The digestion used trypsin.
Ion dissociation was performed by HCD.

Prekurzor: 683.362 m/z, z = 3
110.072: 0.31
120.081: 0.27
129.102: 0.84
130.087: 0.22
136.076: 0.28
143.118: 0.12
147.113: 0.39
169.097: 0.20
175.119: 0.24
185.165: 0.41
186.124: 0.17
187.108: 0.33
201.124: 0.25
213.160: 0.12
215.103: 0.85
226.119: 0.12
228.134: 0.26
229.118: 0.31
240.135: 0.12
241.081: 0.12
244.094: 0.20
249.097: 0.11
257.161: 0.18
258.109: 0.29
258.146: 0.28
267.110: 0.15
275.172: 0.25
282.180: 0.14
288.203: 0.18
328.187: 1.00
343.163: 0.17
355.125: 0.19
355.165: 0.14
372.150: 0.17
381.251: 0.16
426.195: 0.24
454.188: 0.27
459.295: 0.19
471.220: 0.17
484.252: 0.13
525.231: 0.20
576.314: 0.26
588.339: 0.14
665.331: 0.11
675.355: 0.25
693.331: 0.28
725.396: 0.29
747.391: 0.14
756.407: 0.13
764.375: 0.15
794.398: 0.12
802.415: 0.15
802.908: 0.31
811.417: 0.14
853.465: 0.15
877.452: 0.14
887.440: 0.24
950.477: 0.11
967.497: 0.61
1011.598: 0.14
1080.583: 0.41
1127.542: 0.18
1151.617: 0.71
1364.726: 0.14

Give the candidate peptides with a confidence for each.
  VDLVQENVAINQHEAIQK (0.99)

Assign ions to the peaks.
b3 328.187 | b2 215.103 | y1-H2O 129.102 | y10 1151.617 | y8 967.497 | int(LV-CO) 185.165 | y9 1080.583 | y1 147.113 | a2 187.108 | y14-NH3++ 802.908 | int(DL) 229.118 | imm(H) 110.072 | y6 725.396 | int(QE) 258.109 | y2-NH3 258.146 | int(VQ) 228.134 | y10++ 576.314 | y2 275.172 | int(DL-CO) 201.124 | y1-NH3 130.087 | int(EN) 244.094 | y4 459.295 | y2-H2O 257.161 | int(QEN) 372.150 | int(ENV) 343.163 | int(VQEN) 471.220 | y14-H2O++ 802.415 | int(HE) 267.110 | y13++ 747.391 | y5 588.339 | y12 1364.726 | y14++ 811.417 | y8++ 484.252 | int(LV) 213.160 | int(HE-H2O) 249.097

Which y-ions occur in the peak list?
y1, y2, y4, y5, y6, y8, y9, y10, y12, y13 and y14.

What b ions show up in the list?
b2 and b3.

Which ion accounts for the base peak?
The peak at m/z 328.187 is assigned to b3, which represents the first 3 residues (VDL), charge 1+.